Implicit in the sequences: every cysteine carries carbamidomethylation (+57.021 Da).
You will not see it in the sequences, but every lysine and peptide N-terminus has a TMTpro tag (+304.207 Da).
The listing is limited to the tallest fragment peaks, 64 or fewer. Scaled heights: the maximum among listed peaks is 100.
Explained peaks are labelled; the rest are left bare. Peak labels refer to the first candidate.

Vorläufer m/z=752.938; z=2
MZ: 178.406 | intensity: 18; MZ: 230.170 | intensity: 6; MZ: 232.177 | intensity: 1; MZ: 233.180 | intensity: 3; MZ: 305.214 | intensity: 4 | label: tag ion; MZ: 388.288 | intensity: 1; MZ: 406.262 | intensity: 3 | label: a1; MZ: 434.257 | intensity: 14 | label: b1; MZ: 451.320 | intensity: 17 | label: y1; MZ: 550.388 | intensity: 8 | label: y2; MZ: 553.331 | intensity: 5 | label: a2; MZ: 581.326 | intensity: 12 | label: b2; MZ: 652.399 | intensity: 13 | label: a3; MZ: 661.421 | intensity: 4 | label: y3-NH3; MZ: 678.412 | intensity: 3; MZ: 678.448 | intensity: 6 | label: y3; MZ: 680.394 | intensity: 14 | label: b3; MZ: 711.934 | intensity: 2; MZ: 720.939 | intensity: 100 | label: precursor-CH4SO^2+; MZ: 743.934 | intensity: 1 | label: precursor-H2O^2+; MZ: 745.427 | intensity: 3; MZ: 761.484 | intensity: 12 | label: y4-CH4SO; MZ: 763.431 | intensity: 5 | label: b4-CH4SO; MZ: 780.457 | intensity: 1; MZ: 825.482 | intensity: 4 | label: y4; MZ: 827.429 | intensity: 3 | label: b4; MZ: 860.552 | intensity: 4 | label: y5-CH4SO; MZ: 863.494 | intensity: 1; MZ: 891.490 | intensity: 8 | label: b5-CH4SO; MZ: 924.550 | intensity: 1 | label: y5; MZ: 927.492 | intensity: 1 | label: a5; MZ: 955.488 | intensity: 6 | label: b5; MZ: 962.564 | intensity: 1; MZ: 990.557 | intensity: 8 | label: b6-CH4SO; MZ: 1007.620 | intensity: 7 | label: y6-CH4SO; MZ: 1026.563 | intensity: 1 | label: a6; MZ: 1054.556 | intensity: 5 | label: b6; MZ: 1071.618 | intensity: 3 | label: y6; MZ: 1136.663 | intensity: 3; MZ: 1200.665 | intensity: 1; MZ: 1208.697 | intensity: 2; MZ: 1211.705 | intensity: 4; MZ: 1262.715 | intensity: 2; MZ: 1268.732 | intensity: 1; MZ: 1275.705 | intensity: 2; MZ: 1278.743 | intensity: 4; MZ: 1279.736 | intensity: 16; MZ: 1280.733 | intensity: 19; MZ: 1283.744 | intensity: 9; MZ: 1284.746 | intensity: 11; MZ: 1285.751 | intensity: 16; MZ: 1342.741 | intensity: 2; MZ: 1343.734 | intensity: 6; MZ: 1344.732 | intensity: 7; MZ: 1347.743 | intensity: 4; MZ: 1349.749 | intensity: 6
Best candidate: EFVM(ox)QVK (confident)
Chemical formula: C56[13C]14H115N11[15N]4O18S; Calculated mass: 1503.8616 Da; Intensity explained: 63%; Bonds covered: 6 of 6; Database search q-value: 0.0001; Measured neutral mass: 1503.861 Da; Stretches of unproven order: none

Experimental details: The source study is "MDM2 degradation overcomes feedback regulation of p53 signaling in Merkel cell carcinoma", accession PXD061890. Sampled organism(s): Homo sapiens. The sample was digested using trypsin. The instrument in this experiment was Orbitrap Fusion Lumos; ions were fragmented by HCD.